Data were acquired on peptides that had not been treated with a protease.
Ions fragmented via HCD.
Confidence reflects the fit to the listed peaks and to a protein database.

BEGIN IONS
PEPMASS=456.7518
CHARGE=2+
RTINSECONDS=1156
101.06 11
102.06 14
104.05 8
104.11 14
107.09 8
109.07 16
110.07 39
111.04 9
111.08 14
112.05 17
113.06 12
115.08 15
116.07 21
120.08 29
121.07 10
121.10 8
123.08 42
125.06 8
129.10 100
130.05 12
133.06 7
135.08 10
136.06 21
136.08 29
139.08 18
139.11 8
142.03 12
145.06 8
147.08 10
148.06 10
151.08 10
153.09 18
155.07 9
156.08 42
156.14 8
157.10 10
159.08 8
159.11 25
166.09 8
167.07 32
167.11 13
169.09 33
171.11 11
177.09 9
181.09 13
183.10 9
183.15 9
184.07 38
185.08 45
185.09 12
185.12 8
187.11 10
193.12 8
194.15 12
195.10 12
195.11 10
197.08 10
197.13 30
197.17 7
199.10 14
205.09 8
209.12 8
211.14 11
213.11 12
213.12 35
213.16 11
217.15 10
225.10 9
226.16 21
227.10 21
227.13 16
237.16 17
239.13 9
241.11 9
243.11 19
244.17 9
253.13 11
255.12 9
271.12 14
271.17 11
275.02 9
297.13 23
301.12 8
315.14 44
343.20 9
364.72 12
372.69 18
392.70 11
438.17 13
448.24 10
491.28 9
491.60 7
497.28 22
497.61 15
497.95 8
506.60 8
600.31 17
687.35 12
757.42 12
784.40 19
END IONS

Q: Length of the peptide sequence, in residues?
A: 8 residues in total.

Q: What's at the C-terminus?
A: H, that is, histidine.

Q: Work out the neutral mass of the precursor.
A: By the relation M = (m/z − 1.00728) × 2, M is 911.489 Da.

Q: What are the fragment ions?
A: 156.08: y1+; 243.11: y2+; 600.31: y5+; 687.35: y6+; 784.40: y7+; 392.70: y7++; 226.16: b2+; 757.42: b7+; 225.10: y2-H2O+; 448.24: precursor-NH3++; 110.07: Imm-H; 120.08: Imm-F

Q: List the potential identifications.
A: KPSPFLSH
Confidence in the match: 0.99

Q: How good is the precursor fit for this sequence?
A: Taking 456.7505 as the calculated m/z, the error equals +2.8 ppm.

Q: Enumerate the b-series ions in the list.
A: b2 and b7.

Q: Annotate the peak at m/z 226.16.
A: m/z 226.16 is assigned as b2+, that is, the first 2 residues (KP), charge 1+.